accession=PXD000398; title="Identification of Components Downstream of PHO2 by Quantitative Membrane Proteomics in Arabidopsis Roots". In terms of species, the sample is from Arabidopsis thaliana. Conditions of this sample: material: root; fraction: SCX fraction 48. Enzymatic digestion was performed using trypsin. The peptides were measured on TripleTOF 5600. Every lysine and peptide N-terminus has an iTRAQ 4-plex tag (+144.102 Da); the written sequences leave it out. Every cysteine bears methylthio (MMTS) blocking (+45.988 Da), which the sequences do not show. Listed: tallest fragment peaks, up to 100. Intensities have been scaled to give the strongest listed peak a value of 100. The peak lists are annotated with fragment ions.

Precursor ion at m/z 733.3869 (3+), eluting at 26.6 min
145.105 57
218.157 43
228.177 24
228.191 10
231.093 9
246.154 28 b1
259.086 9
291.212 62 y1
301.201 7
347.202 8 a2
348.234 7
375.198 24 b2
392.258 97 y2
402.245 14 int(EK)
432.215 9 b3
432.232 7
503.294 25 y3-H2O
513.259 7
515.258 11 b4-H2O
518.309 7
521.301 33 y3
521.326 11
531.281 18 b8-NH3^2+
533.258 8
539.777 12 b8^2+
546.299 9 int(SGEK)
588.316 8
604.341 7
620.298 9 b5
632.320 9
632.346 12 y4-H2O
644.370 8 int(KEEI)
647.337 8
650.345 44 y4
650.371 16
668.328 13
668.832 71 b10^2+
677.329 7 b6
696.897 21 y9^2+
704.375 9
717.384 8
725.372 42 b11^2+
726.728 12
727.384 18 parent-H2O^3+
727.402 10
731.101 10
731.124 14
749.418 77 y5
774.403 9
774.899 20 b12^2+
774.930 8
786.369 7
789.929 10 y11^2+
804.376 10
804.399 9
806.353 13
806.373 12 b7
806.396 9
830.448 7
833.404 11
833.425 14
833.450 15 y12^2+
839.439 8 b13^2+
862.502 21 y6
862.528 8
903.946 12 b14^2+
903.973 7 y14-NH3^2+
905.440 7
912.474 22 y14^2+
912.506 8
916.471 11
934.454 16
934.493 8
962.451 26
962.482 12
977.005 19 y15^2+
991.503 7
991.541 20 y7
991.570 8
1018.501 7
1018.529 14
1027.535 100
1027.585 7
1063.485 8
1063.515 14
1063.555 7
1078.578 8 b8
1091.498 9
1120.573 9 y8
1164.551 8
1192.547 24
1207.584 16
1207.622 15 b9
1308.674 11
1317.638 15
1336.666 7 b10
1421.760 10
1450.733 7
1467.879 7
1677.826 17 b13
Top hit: TEGTSGEKEEIVEETK, probability 99%
Mods: only the fixed ones | Theoretical neutral mass: 2197.1327 Da | Error: +2.8 ppm | Measured neutral mass: 2197.139 Da | Order not shown by the fragments: none